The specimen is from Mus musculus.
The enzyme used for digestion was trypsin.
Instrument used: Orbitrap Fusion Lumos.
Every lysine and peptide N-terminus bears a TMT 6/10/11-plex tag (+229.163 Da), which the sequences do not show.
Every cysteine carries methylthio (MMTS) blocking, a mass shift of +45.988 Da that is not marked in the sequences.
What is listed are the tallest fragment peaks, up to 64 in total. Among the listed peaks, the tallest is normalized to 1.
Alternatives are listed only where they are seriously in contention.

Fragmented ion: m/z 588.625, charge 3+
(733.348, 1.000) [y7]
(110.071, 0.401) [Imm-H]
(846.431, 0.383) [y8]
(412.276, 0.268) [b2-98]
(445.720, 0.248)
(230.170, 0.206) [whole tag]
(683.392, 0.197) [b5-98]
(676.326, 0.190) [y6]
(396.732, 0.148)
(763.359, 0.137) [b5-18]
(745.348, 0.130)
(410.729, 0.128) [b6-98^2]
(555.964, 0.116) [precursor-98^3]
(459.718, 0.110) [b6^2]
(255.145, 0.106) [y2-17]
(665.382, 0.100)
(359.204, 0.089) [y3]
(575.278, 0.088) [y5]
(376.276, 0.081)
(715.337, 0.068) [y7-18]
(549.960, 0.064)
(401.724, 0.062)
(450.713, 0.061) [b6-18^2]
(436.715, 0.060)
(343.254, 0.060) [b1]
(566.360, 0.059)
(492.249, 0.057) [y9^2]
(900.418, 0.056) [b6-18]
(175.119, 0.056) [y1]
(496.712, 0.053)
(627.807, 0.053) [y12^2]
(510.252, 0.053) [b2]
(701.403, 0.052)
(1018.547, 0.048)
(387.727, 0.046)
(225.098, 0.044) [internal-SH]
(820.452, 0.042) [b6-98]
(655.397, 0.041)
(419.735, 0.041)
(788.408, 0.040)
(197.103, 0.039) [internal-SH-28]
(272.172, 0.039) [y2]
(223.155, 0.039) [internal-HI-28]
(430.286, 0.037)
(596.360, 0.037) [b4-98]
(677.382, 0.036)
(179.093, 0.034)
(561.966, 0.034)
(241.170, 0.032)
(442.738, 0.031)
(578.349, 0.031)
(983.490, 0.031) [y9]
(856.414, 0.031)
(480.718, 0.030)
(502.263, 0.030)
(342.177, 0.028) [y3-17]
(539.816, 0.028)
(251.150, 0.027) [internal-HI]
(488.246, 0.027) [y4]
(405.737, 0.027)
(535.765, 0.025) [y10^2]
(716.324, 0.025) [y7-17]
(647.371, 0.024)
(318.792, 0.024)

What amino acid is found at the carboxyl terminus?
R = arginine.

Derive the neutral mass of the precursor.
The neutral mass is 1762.853 Da, from (m/z − 1.00728) × 3.

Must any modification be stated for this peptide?
Yes - phosphorylation on S2.

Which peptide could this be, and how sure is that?
LS[+79.9663]PSSHIGTSESPR [0.99]